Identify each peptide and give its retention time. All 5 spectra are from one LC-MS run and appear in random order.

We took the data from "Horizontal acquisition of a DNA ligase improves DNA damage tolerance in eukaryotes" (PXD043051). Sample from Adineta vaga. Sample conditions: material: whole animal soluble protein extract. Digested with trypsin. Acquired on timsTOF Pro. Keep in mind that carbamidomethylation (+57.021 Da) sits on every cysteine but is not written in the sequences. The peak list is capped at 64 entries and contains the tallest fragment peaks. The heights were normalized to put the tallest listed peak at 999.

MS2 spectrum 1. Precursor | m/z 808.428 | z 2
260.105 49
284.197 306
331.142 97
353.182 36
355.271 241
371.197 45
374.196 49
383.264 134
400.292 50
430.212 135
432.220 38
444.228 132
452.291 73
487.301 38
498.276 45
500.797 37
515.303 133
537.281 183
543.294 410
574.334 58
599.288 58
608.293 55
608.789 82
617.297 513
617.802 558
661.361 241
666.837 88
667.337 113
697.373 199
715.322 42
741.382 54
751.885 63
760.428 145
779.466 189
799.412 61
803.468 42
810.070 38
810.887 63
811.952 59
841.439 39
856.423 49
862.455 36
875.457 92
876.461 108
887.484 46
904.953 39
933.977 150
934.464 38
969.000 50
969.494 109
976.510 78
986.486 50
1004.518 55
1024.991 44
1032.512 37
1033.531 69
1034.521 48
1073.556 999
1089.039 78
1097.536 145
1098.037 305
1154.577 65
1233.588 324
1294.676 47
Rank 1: LGLVCPTDVSSQLAR
Estimated probability: 99%
Not ruled out: n/a
Fragment assignments:
ion	m/z
y10	1073.556
y11^2 iso1	617.802
y11^2	617.297
b5	543.294
y11	1233.588
b3	284.197
y6	661.361
a4	355.271
y10^2	537.281
y7	760.428
int(GLVC)	430.212
b4	383.264
a5	515.303
y12^2 iso1	667.337
y8	875.457
y12^2	666.837
y11-NH3^2	608.789
y9	976.510
y14^2	751.885
parent-H2O^2	799.412
y5	574.334
y11-H2O^2	608.293
int(VC)	260.105
b8	856.423
y4	487.301
RT: 60.8 min

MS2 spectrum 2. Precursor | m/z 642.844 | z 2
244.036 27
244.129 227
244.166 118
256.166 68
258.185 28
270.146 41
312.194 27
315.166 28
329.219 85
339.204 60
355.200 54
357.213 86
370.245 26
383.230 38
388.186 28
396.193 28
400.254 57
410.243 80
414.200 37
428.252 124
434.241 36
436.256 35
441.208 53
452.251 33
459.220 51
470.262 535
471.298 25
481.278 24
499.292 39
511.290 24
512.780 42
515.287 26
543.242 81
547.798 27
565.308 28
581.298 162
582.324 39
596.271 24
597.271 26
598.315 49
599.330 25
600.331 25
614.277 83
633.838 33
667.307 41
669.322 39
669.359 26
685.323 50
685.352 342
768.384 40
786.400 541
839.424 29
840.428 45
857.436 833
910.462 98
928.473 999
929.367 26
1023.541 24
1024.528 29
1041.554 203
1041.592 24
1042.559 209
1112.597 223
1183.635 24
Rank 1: TAALAATSQPEPK
Estimated probability: 99%
Not ruled out: n/a
Fragment assignments:
ion	m/z
y9	928.473
y8	857.436
y7	786.400
y4	470.262
y6	685.352
b3	244.129
y11	1112.597
y10 iso1	1042.559
y10	1041.554
y5-NH3	581.298
b5	428.252
y2	244.166
y9-H2O	910.462
b4	357.213
a4	329.219
b5-H2O	410.243
int(AAL)	256.166
b4-H2O	339.204
a5	400.254
y3-H2O	355.200
y5	598.315
y7-H2O	768.384
b7-H2O	582.324
b6	499.292
int(TSQP)	414.200
parent-H2O^2	633.838
y4-H2O	452.251
y10-NH3	1024.528
y8-H2O	839.424
int(ATSQ)	388.186
y11-H2O^2	547.798
b8-H2O	669.359
b7	600.331
b6-H2O	481.278
y12	1183.635
y10-H2O	1023.541
RT: 19.4 min

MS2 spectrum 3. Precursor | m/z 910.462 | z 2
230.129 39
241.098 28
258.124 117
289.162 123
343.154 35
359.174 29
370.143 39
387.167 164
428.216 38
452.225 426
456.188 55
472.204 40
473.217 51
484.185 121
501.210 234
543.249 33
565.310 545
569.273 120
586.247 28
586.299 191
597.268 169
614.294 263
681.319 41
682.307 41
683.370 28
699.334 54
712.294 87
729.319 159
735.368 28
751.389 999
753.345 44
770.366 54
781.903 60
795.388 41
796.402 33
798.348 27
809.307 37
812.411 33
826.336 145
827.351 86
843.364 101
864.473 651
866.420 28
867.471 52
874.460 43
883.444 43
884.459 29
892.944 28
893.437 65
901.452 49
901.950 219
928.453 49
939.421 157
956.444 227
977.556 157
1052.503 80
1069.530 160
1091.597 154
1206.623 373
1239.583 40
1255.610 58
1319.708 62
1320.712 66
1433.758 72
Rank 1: WAENIDNIIWLYNR
Estimated probability: 99%
Not ruled out: n/a
Fragment assignments:
ion	m/z
y5	751.389
y6	864.473
y4	565.310
y3	452.225
y9	1206.623
b5	614.294
b4	501.210
b8	956.444
parent-NH3^2	901.950
a5	586.299
b5-NH3	597.268
b3	387.167
b9	1069.530
b6	729.319
b8-NH3	939.421
y7	977.556
y8	1091.597
b7-NH3	826.336
y2	289.162
b4-NH3	484.185
b2	258.124
b7	843.364
b6-NH3	712.294
b9-NH3	1052.503
y11	1433.758
y10 iso1	1320.712
y10	1319.708
y12^2	781.903
b10	1255.610
a4	473.217
a8	928.453
parent-H2O^2	901.452
int(ENID)	472.204
a2	230.129
int(AENI)	428.216
a3	359.174
RT: 87.2 min

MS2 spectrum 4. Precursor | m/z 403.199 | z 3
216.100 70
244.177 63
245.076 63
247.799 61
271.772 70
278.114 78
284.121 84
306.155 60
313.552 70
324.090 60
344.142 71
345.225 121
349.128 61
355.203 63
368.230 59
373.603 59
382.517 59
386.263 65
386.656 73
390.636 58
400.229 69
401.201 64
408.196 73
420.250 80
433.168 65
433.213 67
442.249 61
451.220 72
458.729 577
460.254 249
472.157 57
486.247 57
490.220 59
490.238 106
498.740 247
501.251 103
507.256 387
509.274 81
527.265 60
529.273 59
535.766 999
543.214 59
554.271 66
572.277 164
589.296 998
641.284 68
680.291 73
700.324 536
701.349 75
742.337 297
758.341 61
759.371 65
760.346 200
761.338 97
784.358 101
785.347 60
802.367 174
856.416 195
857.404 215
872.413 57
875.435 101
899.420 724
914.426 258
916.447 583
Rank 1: HGPPTEEERR
Estimated probability: 99%
Not ruled out: n/a
Fragment assignments:
ion	m/z
y9^2	535.766
y4	589.296
y7-NH3	899.420
y7	916.447
y7^2	458.729
y5-H2O	700.324
y8^2	507.256
int(PTEEER)	742.337
y3	460.254
y8-NH3^2	498.740
y6-NH3	802.367
y4-NH3	572.277
b5	490.238
y6-H2O^2	401.201
y3-H2O	442.249
y7^3	306.155
RT: 0.6 min

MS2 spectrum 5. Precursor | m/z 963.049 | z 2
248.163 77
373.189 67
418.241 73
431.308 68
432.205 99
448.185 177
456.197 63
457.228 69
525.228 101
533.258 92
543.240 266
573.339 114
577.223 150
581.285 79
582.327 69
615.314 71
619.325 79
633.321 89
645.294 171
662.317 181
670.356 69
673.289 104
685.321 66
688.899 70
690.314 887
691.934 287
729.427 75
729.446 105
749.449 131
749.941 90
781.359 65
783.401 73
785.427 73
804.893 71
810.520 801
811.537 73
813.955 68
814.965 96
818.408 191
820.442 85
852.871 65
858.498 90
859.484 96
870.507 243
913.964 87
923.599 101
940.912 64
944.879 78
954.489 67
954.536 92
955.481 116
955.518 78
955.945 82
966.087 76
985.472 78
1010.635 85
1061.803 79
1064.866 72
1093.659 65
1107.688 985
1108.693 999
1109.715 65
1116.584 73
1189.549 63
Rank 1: GQIEDFKPSIPLIQALR
Estimated probability: 99%
Not ruled out: n/a
Fragment assignments:
ion	m/z
y10 iso1	1108.693
y10	1107.688
b6	690.314
y7	810.520
y12^2	691.934
b5	543.240
y15^2	870.507
b7	818.408
a6	662.317
y13^2	749.449
b6-NH3	673.289
b5-H2O	525.228
y8	923.599
parent-NH3^2	954.536
y9	1010.635
b9-NH3	985.472
y14^2	813.955
RT: 78.1 min